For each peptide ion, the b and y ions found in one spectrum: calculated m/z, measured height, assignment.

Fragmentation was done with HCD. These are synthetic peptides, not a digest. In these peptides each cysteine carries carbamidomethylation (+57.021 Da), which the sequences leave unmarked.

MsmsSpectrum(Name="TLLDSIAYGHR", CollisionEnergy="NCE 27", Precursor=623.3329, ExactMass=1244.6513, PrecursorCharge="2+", Mz=[175.119,215.139,312.178,328.223,369.199,402.212,443.250,459.725,516.267,530.282,532.263,572.809,603.300,643.366,714.403,716.384,803.416,918.443,1031.527,1071.547], abundance=[9,100,6,14,27,7,13,8,75,8,34,15,75,3,3,26,49,90,98,2], ann=["y1+","b2+","y2+","b3+","y3+","y7++","b4+","y8++","y9++","b5+","y4+","y10++","y5+","b6+","b7+","y6+","y7+","y8+","y9+","b10+"])

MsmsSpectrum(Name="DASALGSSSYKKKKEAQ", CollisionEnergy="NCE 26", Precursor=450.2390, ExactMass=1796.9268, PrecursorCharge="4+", Mz=[147.076,187.071,274.103,345.140,399.559,428.570,441.902,447.577,458.225,475.251,485.272,508.951,511.803,537.962,555.319,561.641,598.835,603.346,642.351,662.349,670.862,727.404,731.441,762.923], abundance=[4,26,6,4,4,7,2,22,2,1,37,11,3,38,11,2,19,1,17,8,100,50,1,4], ann=["y1+","b2+","b3+","b4+","y10+++","y11+++","b13+++","y12+++","b5+","y4+","y13+++","y14+++","y8++","y15+++","y9++","y16+++","y10++","y5+","y11++","b13++","y12++","y13++","y6+","y14++"])

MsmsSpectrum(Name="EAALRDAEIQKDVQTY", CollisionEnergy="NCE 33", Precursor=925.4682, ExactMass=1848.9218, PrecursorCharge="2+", Mz=[182.081,201.087,272.124,283.129,385.208,411.187,541.309,656.336,670.844,720.378,727.373,753.378,784.407,834.931,856.416,881.436,969.500,1097.559,1225.654,1340.680,1439.749], abundance=[19,5,22,8,6,7,11,16,100,25,16,10,12,4,90,12,64,82,19,42,10], ann=["y1+","b2+","b3+","y2+","b4+","y3+","b5+","b6+","b12++","b13++","b7+","y6+","b14++","b15++","b8+","y7+","b9+","b10+","b11+","b12+","b13+"])

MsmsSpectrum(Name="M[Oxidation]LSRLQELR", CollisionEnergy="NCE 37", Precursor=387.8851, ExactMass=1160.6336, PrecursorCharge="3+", Mz=[175.119,288.203,407.748,417.246,451.264,507.806,545.304,658.388], abundance=[74,100,6,23,51,11,24,25], ann=["y1+","y2+","y6++","y3+","y7++","y8++","y4+","y5+"])

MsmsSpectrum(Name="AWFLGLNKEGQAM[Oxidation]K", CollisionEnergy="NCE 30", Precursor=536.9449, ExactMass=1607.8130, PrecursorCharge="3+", Mz=[147.113,258.124,294.148,365.185,404.205,405.192,461.227,493.244,517.769,546.279,550.265,602.821,622.825,676.356,679.308,769.395,807.403,921.446,1034.530,1091.551], abundance=[16,73,6,4,3,14,8,2,4,53,9,44,1,100,9,5,6,8,1,8], ann=["y1+","b2+","y2+","y3+","y7++","b3+","y8++","y4+","y9++","y10++","y5+","y11++","b11++","y12++","y6+","y13++","y7+","y8+","y9+","y10+"])

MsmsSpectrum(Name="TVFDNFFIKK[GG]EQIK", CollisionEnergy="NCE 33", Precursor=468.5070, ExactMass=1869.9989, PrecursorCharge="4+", Mz=[147.113,201.123,260.197,348.192,388.255,444.269,500.811,517.298,574.345,577.262,647.880,704.901,759.436,762.414,835.949,887.531,1000.615,1147.683], abundance=[48,81,31,7,20,58,85,43,100,9,41,40,68,52,8,79,37,19], ann=["y1+","b2+","y2+","b3+","y3+","y6++","y7++","y4+","y8++","b5+","y9++","y10++","y5+","y11++","y12++","y6+","y7+","y8+"])

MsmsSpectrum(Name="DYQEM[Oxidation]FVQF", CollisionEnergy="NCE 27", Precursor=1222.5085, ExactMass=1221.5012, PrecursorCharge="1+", Mz=[279.098,294.145,393.213,407.156,536.199,540.282,683.234,687.317,816.360,830.303,929.371,944.418,1057.430], abundance=[11,14,5,29,70,4,95,10,3,100,58,2,8], ann=["b2+","y2+","y3+","b3+","b4+","y4+","b5+","y5+","y6+","b6+","b7+","y7+","b8+"])

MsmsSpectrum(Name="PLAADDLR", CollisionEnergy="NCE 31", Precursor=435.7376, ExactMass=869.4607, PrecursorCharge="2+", Mz=[175.119,211.144,282.181,288.203,403.230,518.257,583.272,589.294,660.331,773.415], abundance=[19,26,8,73,13,4,2,17,100,52], ann=["y1+","b2+","b3+","y2+","y3+","y4+","b6+","y5+","y6+","y7+"])

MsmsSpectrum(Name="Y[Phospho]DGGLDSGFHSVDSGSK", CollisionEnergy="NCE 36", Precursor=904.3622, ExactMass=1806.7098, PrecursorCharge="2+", Mz=[147.113,234.145,291.166,359.064,378.198,416.085,473.107,493.225,510.741,554.257,592.294,668.312,679.326,696.823,725.334,816.385,963.453,1020.474,1107.506,1129.399,1222.533,1335.618], abundance=[56,31,26,32,100,23,21,47,8,13,28,7,72,9,27,61,22,34,40,9,37,7], ann=["y1+","y2+","y3+","b2+","y4+","b3+","b4+","y5+","y10++","y11++","y6+","y13++","y7+","y14++","y15++","y8+","y9+","y10+","y11+","b10+","y12+","y13+"])

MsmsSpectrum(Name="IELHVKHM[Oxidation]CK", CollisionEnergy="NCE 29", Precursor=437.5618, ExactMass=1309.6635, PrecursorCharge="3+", Mz=[147.113,243.134,296.123,307.143,360.170,409.704,454.179,478.234,493.277,502.771,534.776,591.238,592.345,599.297,719.333,818.401,955.460], abundance=[6,35,4,11,1,7,13,63,3,38,78,24,1,100,24,26,4], ann=["y1+","b2+","y4++","y2+","y5++","y6++","y3+","y7++","b4+","b8++","y8++","y4+","b5+","y9++","y5+","y6+","y7+"])

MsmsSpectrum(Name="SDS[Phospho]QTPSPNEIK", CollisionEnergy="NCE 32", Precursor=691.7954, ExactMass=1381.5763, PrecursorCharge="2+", Mz=[147.113,203.066,260.197,370.065,389.239,392.714,599.171,600.335,687.367,784.420,885.468,1013.526], abundance=[14,1,10,3,2,3,4,32,10,100,35,4], ann=["y1+","b2+","y2+","b3+","y3+","y7++","b5+","y5+","y6+","y7+","y8+","y9+"])

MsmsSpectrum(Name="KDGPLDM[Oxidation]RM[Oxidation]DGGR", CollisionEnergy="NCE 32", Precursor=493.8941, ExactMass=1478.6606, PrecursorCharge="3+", Mz=[175.119,244.129,289.162,301.151,354.166,387.179,404.189,427.684,485.197,511.287,541.740,551.224,590.266,596.260,618.777,626.314,676.290,773.350], abundance=[11,20,65,9,4,7,11,100,7,4,4,4,13,4,96,72,80,2], ann=["y1+","b2+","y3+","b3+","y6++","b7++","y4+","y7++","y8++","b5+","y9++","y5+","y10++","b10++","y11++","b6+","y12++","b7+"])

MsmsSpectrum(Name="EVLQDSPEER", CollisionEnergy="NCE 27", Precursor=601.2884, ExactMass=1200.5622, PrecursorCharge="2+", Mz=[175.119,229.118,304.162,342.202,430.691,433.204,470.261,487.233,530.257,585.288,617.289,672.320,732.316,860.374,973.458], abundance=[5,43,9,9,15,2,2,34,32,2,47,1,100,65,48], ann=["y1+","b2+","y2+","b3+","y7++","y3+","b4+","y8++","y4+","b5+","y5+","b6+","y6+","y7+","y8+"])